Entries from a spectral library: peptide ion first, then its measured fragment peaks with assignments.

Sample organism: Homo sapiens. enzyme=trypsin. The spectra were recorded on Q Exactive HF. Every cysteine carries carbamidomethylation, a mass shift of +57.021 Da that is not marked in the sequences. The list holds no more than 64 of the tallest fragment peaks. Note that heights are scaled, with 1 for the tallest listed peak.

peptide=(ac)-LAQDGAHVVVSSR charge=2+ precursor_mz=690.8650
1294.1204|0.05
1225.6080|0.25
1154.5918|0.79 [y11]
1137.5558|0.24 [y11-17]
1119.5389|0.05
1027.5282|0.18
1026.5377|0.76 [y10]
1014.5530|0.05 [b10-18]
933.4719|0.06 [b9]
911.5079|0.69 [y9]
854.4796|0.21 [y8]
834.4180|0.08 [b8]
783.4464|0.69 [y7]
735.3386|0.28 [b7]
717.3331|0.07 [b7-18]
681.8617|0.29 [precursor-18(2+)]
646.3906|0.68 [y6]
613.3171|0.26 [y12(2+)]
580.5157|0.04
577.7957|0.15 [y11(2+)]
569.2874|0.45 [y11-17(2+)]
568.7953|0.28 [y11-18(2+)]
548.3311|0.05
547.3201|0.82 [y5]
527.2478|0.09 [b5]
513.7713|0.06 [y10(2+)]
456.2552|0.34 [y9(2+)]
448.2527|0.43 [y4]
392.2287|0.38 [y7(2+)]
355.1987|0.08 [b3]
349.1830|0.47 [y3]
332.1575|0.05 [y3-17]
330.6216|0.04
266.1244|0.07 [internal-GAH]
244.1651|0.08
244.0920|0.08 [internal-QD]
237.1337|0.05 [internal-HV]
235.4896|0.04
227.1398|0.32 [b2]
209.4465|0.04
209.1282|0.69 [b2-18]
199.1443|0.48 [a2]
199.1266|0.04
181.1334|0.43
175.1192|0.15 [y1]
153.1387|0.22
129.1024|0.22
128.1072|1.00 [a1]
110.0717|0.17 [H immonium]
101.0714|0.23 [Q immonium]
Posterior probability: 85%